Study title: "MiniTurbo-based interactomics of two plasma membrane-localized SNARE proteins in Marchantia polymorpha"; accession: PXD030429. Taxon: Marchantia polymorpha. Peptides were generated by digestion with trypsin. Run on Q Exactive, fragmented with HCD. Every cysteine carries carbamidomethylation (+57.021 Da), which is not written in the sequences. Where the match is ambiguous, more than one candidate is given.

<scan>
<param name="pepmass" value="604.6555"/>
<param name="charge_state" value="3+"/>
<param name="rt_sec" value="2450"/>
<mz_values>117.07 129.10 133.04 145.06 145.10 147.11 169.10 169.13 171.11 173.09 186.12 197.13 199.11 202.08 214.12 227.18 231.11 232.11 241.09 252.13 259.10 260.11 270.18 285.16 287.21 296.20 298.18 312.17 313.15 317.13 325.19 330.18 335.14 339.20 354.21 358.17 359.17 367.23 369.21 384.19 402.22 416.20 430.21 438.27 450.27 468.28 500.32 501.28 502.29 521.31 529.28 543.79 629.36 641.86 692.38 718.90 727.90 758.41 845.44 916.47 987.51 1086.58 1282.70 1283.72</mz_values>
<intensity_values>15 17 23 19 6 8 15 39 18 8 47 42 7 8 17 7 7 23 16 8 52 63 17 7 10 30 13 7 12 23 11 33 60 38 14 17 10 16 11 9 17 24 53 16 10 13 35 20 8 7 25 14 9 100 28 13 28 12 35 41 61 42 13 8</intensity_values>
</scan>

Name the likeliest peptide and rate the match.
GSNVATPVVAASEEPAGKK (high, 99%)

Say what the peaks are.
117.07 [a2] | 129.10 [y1-H2O] | 145.06 [b2] | 147.11 [y1] | 231.11 [a3] | 241.09 [b3-H2O] | 259.10 [b3] | 270.18 [int VVA] | 285.16 [int NVA] | 296.20 [int PVV] | 298.18 [int TPV] | 330.18 [a4] | 354.21 [int PAGK] | 358.17 [b4] | 367.23 [int PVVA] | 438.27 [int PVVAA] | 500.32 [y5] | 543.79 [y11^2] | 629.36 [y6] | 641.86 [y13^2] | 692.38 [y14^2] | 718.90 [y15-H2O^2] | 727.90 [y15^2] | 758.41 [y7] | 845.44 [y8] | 916.47 [y9] | 987.51 [y10] | 1086.58 [y11] | 1282.70 [y13]